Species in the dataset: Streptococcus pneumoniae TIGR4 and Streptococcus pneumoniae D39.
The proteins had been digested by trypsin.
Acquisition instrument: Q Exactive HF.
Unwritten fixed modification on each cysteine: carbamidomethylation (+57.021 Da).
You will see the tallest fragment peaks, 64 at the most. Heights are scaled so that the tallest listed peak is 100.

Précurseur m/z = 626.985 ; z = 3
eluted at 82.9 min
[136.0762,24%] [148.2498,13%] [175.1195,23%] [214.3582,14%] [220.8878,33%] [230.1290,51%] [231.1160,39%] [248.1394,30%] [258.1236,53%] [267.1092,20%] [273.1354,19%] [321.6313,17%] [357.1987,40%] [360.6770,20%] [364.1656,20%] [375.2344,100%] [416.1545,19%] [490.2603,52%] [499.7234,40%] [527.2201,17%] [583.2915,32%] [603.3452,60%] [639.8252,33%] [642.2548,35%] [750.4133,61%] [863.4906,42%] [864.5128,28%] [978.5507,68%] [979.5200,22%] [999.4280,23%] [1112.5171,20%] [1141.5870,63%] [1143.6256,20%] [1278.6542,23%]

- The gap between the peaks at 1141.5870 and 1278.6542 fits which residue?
  They sit 137.0672 apart, and that matches histidine (H) (residue mass 137.0589).

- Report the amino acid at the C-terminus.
  Arginine, i.e. R.

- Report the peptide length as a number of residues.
  15 residues.

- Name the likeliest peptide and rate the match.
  {"QFVPEHYDLFLDLSR": 0.99}

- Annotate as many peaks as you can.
  375.2344: y3+, 1141.5870: y9+, 750.4133: y6+, 603.3452: y5+, 258.1236: b2-H2O+, 490.2603: y4+, 863.4906: y7+, 499.7234: b8-H2O++, 642.2548: PEHYD internal, 639.8252: y10++, 583.2915: b5-H2O+, 248.1394: a2+, 136.0762: immonium Y, 1278.6542: y10+, 175.1195: y1+, 999.4280: b8-NH3+, 267.1092: EH internal, 360.6770: b6-H2O++, 416.1545: HYD internal, 527.2201: PEHY internal

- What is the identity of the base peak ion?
  The peak at m/z 375.2344 comes from y3+, that is, the last 3 residues (LSR), charge 1+.

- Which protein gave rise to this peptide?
  Aminopeptidase (pepN, A0A0H2ZN13, Streptococcus pneumoniae), residues 10 to 24.

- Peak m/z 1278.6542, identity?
  The ion y10+ gives the peak at m/z 1278.6542; it corresponds to the last 10 residues (HYDLFLDLSR), charge 1+.

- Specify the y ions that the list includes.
  y1, y3, y4, y5, y6, y7, y9 and y10.